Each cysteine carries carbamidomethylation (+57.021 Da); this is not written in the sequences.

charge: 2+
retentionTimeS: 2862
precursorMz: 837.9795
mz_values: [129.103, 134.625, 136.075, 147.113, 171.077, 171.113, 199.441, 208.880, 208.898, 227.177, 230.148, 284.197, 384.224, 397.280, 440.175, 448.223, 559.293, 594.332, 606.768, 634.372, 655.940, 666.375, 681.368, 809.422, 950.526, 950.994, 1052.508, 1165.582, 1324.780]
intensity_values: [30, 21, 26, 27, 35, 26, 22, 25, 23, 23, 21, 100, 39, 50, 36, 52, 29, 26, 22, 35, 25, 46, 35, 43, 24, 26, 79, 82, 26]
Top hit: VALLLLDQGASPHAAAK
Estimated probability: 0.99
Elemental formula: C75H127N21O22
Calculated monoisotopic mass: 1673.9465 Da
Mass error: -1.2 ppm
Share of listed intensity explained: 47%
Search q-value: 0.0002
Observed mass: 1673.944 Da
Order taken from the database: V1-A2, D7-Q8, G9-A10, P12-A16
Annotation:
- y1-H2O, 129.103
- y1, 147.113
- b2, 171.113
- b3, 284.197
- b4, 397.280
- y6, 594.332
- y7, 681.368
- y9, 809.422
- y11, 1052.508
- y12, 1165.582

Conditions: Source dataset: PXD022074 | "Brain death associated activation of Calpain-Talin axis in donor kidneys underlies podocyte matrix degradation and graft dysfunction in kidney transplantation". Derived from Homo sapiens. The sample: run type: fraction series; material: kidney cortex biopsy, pooled; fraction: gel slice 05. Protein cleavage by trypsin. The spectra were recorded on Q Exactive HF.